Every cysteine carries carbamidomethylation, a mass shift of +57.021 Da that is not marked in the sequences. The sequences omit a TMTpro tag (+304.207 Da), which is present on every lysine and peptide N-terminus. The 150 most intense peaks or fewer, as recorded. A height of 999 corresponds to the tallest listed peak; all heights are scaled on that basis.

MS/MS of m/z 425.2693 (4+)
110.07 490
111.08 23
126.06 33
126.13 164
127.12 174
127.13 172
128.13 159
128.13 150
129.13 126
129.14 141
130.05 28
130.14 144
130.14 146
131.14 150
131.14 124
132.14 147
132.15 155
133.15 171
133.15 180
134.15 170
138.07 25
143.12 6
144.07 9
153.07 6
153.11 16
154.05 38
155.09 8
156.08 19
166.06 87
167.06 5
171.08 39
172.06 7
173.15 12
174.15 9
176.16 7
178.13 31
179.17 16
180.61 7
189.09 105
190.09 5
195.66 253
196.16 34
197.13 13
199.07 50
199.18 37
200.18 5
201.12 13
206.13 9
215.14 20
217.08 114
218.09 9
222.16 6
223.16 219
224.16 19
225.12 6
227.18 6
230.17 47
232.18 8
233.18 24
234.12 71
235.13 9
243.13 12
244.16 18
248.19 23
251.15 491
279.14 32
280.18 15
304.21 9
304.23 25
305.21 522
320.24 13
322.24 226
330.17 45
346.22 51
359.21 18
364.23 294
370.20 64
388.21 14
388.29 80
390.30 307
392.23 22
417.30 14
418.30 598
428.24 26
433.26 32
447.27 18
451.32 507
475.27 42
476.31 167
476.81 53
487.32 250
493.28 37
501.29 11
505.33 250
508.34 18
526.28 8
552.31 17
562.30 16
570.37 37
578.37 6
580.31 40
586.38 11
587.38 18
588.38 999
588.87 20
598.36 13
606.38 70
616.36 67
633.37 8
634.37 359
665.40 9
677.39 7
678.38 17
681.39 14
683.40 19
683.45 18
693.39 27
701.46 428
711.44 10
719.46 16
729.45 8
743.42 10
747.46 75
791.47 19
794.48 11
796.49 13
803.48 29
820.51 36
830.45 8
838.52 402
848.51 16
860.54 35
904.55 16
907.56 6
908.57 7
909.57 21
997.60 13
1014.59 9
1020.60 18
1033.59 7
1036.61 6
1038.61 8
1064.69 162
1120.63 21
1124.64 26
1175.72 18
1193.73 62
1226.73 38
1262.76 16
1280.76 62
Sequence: ISELIHLHK (0.99)
PTMs: only the fixed ones
Chemical formula: C66[13C]14H134N16[15N]4O19
Theoretical neutral mass: 1697.0485 Da
Bonds covered: 8 of 8
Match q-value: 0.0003
Protein: LOW QUALITY PROTEIN: coiled-coil domain-containing protein 141 (CCDC141, A0A9F2N2T5)
Residues: 764-772
Taxon: Python bivittatus
Observed mass: 1697.048 Da
Order not shown by the fragments: none
Annotated peaks:
* 110.07 = imm(H)
* 111.08 = imm(H)+i
* 126.13 = reporter
* 127.12 = reporter
* 127.13 = reporter
* 128.13 = reporter
* 128.13 = reporter
* 129.13 = reporter
* 129.14 = reporter
* 130.14 = reporter
* 130.14 = reporter
* 131.14 = reporter
* 131.14 = reporter
* 132.14 = reporter
* 132.15 = reporter
* 133.15 = reporter
* 133.15 = reporter
* 134.15 = reporter
* 189.09 = SE-28 internal
* 190.09 = SE-28 internal+i
* 199.07 = SE-18 internal
* 199.18 = LI-28 internal
* 200.18 = LI-28 internal+i
* 215.14 = EL-28 internal
* 217.08 = SE internal
* 218.09 = SE internal+i
* 223.16 = IH-28 internal
* 224.16 = IH-28 internal+i
* 225.12 = EL-18 internal
* 227.18 = LI internal
* 243.13 = EL internal
* 251.15 = IH internal
* 280.18 = y4^3
* 305.21 = cleaved tag
* 330.17 = SEL internal
* 364.23 = LIH internal
* 388.21 = HLH internal
* 390.30 = a1
* 418.30 = b1
* 451.32 = y1
* 476.31 = y5^2
* 476.81 = y5^2+i
* 487.32 = b2-18
* 493.28 = ELIH internal
* 501.29 = IHLH internal
* 505.33 = b2
* 570.37 = y2-18
* 588.38 = y2
* 606.38 = a3
* 616.36 = b3-18
* 634.37 = b3
* 683.45 = y3-18
* 701.46 = y3
* 719.46 = a4
* 729.45 = b4-18
* 747.46 = b4
* 820.51 = y4-18
* 838.52 = y4
* 860.54 = b5
* 997.60 = b6
* 1064.69 = y6
* 1175.72 = y7-18
* 1193.73 = y7
* 1262.76 = y8-18
* 1280.76 = y8

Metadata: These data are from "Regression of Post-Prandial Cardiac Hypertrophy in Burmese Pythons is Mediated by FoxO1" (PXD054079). The material is from Python bivittatus. Conditions of this sample: material: heart ventricle tissue; mixed: pooled feeding timepoints (TMT multiplex). Proteins were subjected to digestion with trypsin. The instrument in this experiment was Q Exactive HF-X. Where isotope peaks gave a fragment's charge, it was converted to its singly charged m/z.